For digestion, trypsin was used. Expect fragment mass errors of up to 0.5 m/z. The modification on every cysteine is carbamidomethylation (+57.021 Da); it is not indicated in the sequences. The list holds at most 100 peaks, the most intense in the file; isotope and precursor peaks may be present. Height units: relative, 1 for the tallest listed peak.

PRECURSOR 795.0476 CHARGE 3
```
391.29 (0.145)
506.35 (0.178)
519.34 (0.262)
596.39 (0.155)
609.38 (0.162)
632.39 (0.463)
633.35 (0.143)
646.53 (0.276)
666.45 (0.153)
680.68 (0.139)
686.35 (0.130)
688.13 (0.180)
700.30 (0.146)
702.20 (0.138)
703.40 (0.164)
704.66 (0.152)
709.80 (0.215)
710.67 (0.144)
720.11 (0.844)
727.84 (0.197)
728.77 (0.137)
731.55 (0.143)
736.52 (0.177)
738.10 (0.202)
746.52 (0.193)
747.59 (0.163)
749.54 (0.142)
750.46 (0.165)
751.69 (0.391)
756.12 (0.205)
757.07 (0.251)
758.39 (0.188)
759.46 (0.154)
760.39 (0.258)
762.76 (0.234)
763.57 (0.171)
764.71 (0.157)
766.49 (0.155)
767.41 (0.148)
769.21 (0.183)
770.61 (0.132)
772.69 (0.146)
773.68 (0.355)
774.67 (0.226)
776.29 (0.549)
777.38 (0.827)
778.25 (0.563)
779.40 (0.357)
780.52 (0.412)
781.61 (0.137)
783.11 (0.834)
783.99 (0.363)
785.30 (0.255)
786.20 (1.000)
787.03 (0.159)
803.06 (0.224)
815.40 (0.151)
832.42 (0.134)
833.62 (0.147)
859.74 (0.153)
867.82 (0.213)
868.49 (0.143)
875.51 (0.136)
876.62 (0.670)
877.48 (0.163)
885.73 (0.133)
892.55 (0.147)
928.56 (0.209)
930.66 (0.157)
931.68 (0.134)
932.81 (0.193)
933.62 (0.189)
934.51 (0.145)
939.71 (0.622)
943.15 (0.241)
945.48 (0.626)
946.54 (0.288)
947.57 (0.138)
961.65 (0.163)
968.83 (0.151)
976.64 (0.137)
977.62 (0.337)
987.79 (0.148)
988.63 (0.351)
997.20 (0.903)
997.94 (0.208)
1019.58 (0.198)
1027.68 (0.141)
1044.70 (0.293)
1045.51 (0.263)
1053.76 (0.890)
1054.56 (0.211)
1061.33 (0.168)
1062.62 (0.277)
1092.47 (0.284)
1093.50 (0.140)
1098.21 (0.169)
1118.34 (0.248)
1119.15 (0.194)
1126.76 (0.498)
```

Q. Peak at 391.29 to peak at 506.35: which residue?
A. A gap of 115.06 fits aspartate (D), residue mass 115.03.

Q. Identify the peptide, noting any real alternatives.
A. NYIDPDNIFGNNNLM[Oxidation]IGDSKL
Match confidence: 99%

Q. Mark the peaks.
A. 391.29: b3 | 506.35: b4 | 519.34: y5 | 632.39: y6 | 633.35: y6 isotope | 646.53: y12++ | 720.11: y13++ | 746.52: b13++ | 776.29: y14++ | 803.06: b14++ | 832.42: b7 | 833.62: y15++ | 876.62: b15++ | 892.55: y8 | 939.71: y17++ | 945.48: b8 | 946.54: b8 isotope | 961.65: b17++ | 997.20: y18++ | 1053.76: y19++ | 1062.62: b19++ | 1092.47: b9 | 1093.50: b9 isotope | 1126.76: b20++

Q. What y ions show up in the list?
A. y5, y6, y8, y12, y13, y14, y15, y17, y18 and y19.

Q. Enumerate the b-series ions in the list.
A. b3, b4, b7, b8, b9, b13, b14, b15, b17, b19 and b20.

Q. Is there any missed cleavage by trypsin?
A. The missed-cleavage count is 1, with no cut after K20.